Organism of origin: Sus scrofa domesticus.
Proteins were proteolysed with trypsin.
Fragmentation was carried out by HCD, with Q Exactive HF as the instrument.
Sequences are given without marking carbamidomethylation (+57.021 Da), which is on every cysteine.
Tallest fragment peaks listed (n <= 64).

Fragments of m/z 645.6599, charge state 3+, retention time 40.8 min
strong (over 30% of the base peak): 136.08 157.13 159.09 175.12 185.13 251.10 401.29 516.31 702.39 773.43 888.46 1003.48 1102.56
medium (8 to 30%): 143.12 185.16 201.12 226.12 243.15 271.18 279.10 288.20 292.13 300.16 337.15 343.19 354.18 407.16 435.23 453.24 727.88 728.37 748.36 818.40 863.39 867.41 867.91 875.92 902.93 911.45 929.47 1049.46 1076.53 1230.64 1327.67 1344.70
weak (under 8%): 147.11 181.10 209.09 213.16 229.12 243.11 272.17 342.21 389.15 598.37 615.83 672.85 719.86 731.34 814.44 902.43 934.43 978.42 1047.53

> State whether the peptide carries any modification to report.
No, none.

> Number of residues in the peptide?
Residue count: 16.

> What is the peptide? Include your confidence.
LADYQNKVDDAWDLLR (prob. 99%)

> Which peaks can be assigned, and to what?
mz,ion
1003.48,y8
1102.56,y9
157.13,a2
401.29,y3
516.31,y4
773.43,y6
702.39,y5
888.46,y7
185.13,b2
251.10,internal DY-28
175.12,y1
136.08,imm(Y)
159.09,imm(W)
300.16,b3
1344.70,y11
875.92,y14^2+
1230.64,y10
911.45,y15^2+
292.13,internal YQ
728.37,y12-17^2+
243.15,internal NK
288.20,y2
279.10,internal DY
727.88,y12-18^2+
867.91,y14-17^2+ iso1
343.19,y5-17^2+
867.41,y14-17^2+
902.93,y15-17^2+
201.12,internal DL-28
407.16,internal DYQ
1327.67,y11-17
271.18,y2-17
243.11,internal QN
615.83,y10^2+
229.12,internal DL
672.85,y11^2+
342.21,internal NKV
902.43,y15-18^2+

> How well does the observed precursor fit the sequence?
theoretical_mz=645.6584; error=+2.3 ppm.

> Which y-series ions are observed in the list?
y1, y2, y3, y4, y5, y6, y7, y8, y9, y10, y11, y14 and y15.

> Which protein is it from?
Laminin subunit alpha-2 (A0A8D1AS40), residues 1887 to 1902 (shared; other genes: 34).